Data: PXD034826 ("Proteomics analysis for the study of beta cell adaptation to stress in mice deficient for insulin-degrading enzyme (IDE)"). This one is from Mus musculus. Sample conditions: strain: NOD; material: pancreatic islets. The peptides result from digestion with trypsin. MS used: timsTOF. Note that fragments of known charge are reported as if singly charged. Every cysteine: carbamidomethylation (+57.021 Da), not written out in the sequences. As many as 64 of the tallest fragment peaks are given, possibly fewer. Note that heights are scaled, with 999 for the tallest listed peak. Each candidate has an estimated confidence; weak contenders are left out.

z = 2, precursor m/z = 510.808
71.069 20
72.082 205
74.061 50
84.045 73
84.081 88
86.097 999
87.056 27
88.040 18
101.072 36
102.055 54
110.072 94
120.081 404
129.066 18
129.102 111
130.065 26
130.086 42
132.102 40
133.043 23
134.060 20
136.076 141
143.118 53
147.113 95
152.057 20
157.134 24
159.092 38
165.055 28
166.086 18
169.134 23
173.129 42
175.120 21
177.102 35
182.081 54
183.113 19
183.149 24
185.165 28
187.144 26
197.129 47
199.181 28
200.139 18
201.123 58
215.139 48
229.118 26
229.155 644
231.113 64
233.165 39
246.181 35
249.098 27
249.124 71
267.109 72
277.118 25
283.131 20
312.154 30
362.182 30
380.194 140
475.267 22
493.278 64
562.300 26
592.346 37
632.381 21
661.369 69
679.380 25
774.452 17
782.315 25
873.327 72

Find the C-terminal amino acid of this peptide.
Leucine or isoleucine (L/I)

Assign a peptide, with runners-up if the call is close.
EHLLVSIPL
How sure: 99%

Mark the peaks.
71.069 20 n/a
72.082 205 immonium V
74.061 50 n/a
84.045 73 immonium E-H2O
84.081 88 n/a
86.097 999 immonium L/I
87.056 27 n/a
88.040 18 n/a
101.072 36 n/a
102.055 54 a1
110.072 94 immonium H
120.081 404 n/a
129.066 18 n/a
129.102 111 n/a
130.065 26 n/a
130.086 42 n/a
132.102 40 y1
133.043 23 n/a
134.060 20 n/a
136.076 141 n/a
143.118 53 n/a
147.113 95 n/a
152.057 20 n/a
157.134 24 n/a
159.092 38 n/a
165.055 28 n/a
166.086 18 n/a
169.134 23 n/a
173.129 42 int. SI-CO
175.120 21 n/a
177.102 35 n/a
182.081 54 n/a
183.113 19 int. SI-H2O
183.149 24 n/a
185.165 28 n/a
187.144 26 n/a
197.129 47 n/a
199.181 28 n/a
200.139 18 n/a
201.123 58 int. SI
215.139 48 n/a
229.118 26 n/a
229.155 644 y2
231.113 64 n/a
233.165 39 n/a
246.181 35 n/a
249.098 27 b2-H2O
249.124 71 n/a
267.109 72 b2
277.118 25 n/a
283.131 20 n/a
312.154 30 n/a
362.182 30 b3-H2O
380.194 140 b3
475.267 22 b4-H2O
493.278 64 b4
562.300 26 n/a
592.346 37 b5
632.381 21 n/a
661.369 69 b6-H2O
679.380 25 b6
774.452 17 b7-H2O
782.315 25 n/a
873.327 72 n/a